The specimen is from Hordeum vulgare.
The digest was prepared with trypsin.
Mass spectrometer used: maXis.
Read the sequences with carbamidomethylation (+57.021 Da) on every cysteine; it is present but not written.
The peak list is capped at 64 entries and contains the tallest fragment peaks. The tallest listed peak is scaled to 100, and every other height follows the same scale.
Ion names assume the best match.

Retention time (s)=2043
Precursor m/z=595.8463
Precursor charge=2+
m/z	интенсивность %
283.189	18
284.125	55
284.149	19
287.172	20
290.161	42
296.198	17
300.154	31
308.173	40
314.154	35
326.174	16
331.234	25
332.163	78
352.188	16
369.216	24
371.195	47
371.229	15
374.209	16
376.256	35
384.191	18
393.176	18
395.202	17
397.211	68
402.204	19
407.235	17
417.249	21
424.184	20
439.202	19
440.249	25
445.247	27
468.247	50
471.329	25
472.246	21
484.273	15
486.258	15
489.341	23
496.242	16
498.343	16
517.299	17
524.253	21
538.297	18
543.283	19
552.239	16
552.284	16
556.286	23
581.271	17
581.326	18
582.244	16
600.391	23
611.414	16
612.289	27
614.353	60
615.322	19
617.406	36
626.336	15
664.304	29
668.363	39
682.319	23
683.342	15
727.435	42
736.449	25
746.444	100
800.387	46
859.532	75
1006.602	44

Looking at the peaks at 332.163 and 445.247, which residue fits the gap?
The gap amounts to 113.084; the matching residue is leucine or isoleucine (L/I) at residue mass 113.084.

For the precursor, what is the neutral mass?
Using (m/z − 1.00728) × 2, the mass is 1189.678 Da.

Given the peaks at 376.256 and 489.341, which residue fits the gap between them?
A difference of 113.085 is observed; it matches leucine or isoleucine (L/I), residue mass 113.084.

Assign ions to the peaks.
b3-H2O	314.154
b3	332.163
internal LEQ	371.195
y3	376.256
b4	445.247
y4-H2O	471.329
internal EQLT	472.246
y4	489.341
b5-H2O	556.286
internal PFLEQ	615.322
y5	617.406
y6	746.444
y7	859.532
y8	1006.602

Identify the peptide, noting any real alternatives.
1) SPFLEQLTKK (0.99)

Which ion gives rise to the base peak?
You are looking at y6 at m/z 746.444, which corresponds to the last 6 residues (EQLTKK), charge 1+.

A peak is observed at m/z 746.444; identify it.
m/z 746.444 = y6; the last 6 residues (EQLTKK), charge 1+.